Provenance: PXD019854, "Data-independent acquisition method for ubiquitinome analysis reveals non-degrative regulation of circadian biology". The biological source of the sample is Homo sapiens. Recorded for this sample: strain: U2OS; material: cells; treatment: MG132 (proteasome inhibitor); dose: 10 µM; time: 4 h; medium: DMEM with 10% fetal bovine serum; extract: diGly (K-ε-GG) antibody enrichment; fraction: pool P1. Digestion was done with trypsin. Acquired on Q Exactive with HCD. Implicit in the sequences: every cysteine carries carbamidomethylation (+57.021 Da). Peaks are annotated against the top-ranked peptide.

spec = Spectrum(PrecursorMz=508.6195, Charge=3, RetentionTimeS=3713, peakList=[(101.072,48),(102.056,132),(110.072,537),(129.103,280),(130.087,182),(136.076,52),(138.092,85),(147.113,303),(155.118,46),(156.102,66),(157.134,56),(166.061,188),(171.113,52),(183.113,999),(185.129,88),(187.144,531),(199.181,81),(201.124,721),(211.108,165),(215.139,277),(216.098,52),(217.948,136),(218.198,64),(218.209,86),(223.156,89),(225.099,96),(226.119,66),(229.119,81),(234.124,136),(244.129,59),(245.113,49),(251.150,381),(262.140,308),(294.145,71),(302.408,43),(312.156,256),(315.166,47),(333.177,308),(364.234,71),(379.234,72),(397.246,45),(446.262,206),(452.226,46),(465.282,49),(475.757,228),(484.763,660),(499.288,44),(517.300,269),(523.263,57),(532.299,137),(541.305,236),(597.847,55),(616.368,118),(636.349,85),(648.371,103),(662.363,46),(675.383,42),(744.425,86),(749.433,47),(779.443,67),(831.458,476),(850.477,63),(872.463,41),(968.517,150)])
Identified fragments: 147.113 (y1), 262.140 (y2), 333.177 (y3), 446.262 (y4), 517.300 (y5), 616.368 (y6), 744.425 (y7), 831.458 (y8), 968.517 (y9), 484.763 (y9^2+), 541.305 (y10^2+), 597.847 (y11^2+), 648.371 (y12^2+), 229.119 (b2), 129.103 (y1-H2O), 130.087 (y1-NH3), 244.129 (y2-H2O), 245.113 (y2-NH3), 315.166 (y3-H2O), 499.288 (y5-H2O), 475.757 (y9-H2O^2+), 532.299 (y10-H2O^2+), 211.108 (b2-H2O), 312.156 (b3-H2O), 675.383 (b6-H2O), 102.056 (a1), 201.124 (a2), 157.134 (internal AL-CO), 171.113 (internal VA), 185.129 (internal AL), 187.144 (internal TL-CO), 215.139 (internal TL), 216.098 (internal SQ), 223.156 (internal IH-CO), 225.099 (internal HS), 251.150 (internal IH), 364.234 (internal LIH), 452.226 (internal HSQV), 465.282 (internal TLIH), 101.072 (imm(Q)), 110.072 (imm(H))
Leading candidate: EVTLIHSQVALADK (99%)
Modified residues: none
Bond coverage: 12 of 13
Protein match: Ferroptosis suppressor protein 1 (AIFM2, Q9BRQ8)
Taxon: Homo sapiens
Order taken from the database: E1-V2